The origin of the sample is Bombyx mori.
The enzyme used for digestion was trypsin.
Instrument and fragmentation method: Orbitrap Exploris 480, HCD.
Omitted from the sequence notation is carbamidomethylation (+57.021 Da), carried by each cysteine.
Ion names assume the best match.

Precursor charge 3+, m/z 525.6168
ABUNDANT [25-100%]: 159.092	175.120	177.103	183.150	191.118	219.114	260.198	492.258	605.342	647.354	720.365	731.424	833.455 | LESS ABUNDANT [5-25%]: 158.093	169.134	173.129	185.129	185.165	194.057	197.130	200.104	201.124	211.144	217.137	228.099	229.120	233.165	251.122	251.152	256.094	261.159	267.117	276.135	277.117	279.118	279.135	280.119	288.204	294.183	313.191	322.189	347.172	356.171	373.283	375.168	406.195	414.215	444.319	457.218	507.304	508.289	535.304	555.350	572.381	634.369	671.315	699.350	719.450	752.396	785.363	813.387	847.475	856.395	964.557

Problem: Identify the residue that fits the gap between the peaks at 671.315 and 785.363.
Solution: Peak-to-peak difference 114.048; matches asparagine (N), residue mass 114.043.

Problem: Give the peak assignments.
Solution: 260.198 y2, 373.283 y3, 444.319 y4, 572.381 y5, 719.450 y6, 752.396 y13 2+, 219.114 b2, 356.171 b3, 457.218 b4, 671.315 b6, 785.363 b7, 856.395 b8, 555.350 y5-NH3, 191.118 a2, 313.191 QAI internal, 347.172 AFQ internal

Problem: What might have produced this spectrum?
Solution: AFHTVDNAFQAILK [99%]

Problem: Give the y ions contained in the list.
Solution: y2, y3, y4, y5, y6 and y13.